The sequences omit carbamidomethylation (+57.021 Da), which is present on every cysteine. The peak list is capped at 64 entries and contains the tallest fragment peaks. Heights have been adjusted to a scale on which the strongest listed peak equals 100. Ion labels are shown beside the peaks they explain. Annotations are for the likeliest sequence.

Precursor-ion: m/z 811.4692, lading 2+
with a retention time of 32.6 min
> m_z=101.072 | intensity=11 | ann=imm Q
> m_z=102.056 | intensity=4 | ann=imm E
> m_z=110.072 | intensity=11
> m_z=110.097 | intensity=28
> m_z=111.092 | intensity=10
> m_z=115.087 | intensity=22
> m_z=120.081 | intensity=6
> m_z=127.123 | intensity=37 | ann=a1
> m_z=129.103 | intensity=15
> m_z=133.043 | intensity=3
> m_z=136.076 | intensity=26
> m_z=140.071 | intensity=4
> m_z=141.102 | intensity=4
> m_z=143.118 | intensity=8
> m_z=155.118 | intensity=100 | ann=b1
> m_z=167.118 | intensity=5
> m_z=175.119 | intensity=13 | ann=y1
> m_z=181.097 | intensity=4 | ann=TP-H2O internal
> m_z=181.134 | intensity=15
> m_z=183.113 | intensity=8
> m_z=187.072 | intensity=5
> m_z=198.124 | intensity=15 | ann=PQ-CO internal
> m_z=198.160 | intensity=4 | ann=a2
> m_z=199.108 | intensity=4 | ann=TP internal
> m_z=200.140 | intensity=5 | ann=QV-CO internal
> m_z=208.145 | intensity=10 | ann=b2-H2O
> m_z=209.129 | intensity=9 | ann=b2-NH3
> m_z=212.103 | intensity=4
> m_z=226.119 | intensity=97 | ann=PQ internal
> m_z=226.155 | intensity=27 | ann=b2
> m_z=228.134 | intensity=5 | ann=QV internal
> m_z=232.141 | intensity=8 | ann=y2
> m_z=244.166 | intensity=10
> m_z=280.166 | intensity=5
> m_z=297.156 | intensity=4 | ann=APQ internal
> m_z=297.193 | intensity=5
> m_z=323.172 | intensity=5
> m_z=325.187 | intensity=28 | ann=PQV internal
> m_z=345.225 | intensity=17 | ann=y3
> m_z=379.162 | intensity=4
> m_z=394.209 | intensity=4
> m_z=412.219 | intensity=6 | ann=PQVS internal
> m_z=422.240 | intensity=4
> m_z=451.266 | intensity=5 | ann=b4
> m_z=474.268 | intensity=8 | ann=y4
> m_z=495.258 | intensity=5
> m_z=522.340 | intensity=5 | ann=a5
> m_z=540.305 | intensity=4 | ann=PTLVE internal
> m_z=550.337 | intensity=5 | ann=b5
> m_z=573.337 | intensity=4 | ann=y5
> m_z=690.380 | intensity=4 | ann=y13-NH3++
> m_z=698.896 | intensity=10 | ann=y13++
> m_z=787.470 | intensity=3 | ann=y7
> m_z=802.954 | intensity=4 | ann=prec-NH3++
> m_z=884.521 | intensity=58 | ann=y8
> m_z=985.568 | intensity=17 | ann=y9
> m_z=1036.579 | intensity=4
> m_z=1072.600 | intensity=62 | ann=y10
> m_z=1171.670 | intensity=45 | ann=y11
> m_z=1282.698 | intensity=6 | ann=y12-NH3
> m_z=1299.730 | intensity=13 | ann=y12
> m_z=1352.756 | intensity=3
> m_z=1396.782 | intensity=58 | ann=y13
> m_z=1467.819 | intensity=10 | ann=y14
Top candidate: [Delta:H(2)C(2)]-KAPQVSTPTLVEIGR
Reliability: 0.85
Theoretical neutral mass: 1620.9199 Da
Explained intensity: 77%
Bonds covered: 13 of 14
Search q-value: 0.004
Taxon: Equus caballus

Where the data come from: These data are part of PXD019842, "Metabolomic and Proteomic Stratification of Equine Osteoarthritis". Sample organism: Equus caballus. Conditions of this sample: material: synovial fluid; extract: native (no depletion). Proteins were subjected to digestion with trypsin. Measurements were performed with Q Exactive as the instrument.